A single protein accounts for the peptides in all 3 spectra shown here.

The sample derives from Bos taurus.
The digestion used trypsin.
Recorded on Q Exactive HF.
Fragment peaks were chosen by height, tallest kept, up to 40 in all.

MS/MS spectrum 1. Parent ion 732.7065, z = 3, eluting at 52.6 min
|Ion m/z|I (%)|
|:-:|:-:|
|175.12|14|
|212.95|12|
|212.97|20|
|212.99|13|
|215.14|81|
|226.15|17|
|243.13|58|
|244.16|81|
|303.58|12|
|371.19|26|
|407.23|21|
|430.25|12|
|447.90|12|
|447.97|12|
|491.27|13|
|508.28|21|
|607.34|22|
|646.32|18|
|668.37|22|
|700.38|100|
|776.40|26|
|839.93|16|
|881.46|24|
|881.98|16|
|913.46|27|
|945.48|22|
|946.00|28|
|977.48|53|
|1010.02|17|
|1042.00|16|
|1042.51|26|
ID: IEQFQSRPDDIM[Oxidation]IVTYPK
Match confidence: firm, 99%
Ions assigned:
215.14 a2
226.15 y2-H2O
243.13 b2
244.16 y2
371.19 b3
407.23 y3
508.28 y4
607.34 y5
646.32 b5
839.93 y14^2
881.46 y15-CH4SO^2
913.46 y15^2
977.48 y16^2
1010.02 y17-CH4SO^2
1042.00 y17^2
1042.51 y17^2+i

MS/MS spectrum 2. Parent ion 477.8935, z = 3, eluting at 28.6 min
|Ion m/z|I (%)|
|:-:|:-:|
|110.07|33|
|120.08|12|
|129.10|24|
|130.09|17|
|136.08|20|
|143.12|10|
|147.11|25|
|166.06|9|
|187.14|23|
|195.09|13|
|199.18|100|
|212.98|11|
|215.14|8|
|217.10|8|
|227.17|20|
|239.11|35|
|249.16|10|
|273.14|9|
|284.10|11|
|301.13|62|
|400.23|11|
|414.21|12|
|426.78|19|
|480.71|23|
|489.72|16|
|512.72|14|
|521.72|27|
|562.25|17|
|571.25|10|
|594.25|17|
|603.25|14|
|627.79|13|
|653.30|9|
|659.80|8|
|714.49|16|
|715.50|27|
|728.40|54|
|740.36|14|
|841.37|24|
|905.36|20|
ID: IIYHTSFEM[Oxidation]M[Oxidation]K
Match confidence: firm, 99%
Ions assigned:
110.07 H immonium
120.08 F immonium
129.10 y1-H2O
130.09 y1-NH3
136.08 Y immonium
147.11 y1
199.18 a2
227.17 b2
414.21 int. IYH
489.72 y8-CH4SO^2
512.72 y8-H2O^2
521.72 y8^2
571.25 y9-CH4SO^2
594.25 y9-H2O^2
603.25 y9^2
627.79 y10-CH4SO^2
653.30 y5-CH4SO
659.80 y10^2
841.37 y7-CH4SO

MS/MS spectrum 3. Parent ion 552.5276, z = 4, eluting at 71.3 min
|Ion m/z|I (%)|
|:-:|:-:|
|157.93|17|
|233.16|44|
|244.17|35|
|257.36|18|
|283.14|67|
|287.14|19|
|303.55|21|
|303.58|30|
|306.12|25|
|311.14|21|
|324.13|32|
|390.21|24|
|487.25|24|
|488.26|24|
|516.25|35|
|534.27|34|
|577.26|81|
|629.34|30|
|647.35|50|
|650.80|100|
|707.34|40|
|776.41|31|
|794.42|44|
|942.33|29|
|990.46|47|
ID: EGHPILFLFYEDMKENPK
Match confidence: firm, 99%
Ions assigned:
244.17 y2
283.14 int. FY-CO
306.12 b3-H2O
311.14 int. FY
324.13 b3
487.25 y4
516.25 b5-H2O
534.27 b5
577.26 y9^2
629.34 b6-H2O
647.35 b6
650.80 y10^2
707.34 y11^2
776.41 b7-H2O
794.42 b7
990.46 y8

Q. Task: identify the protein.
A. Sulfotransferase 1B1 (SULT1B1, Q3T0Y3).

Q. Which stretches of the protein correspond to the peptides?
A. IEQFQSRPDDIMIVTYPK (31-48), EGHPILFLFYEDMKENPK (185-202), IIYHTSFEMMK (224-234).

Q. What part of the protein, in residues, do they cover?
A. They cover 47 of 296 residues (16%).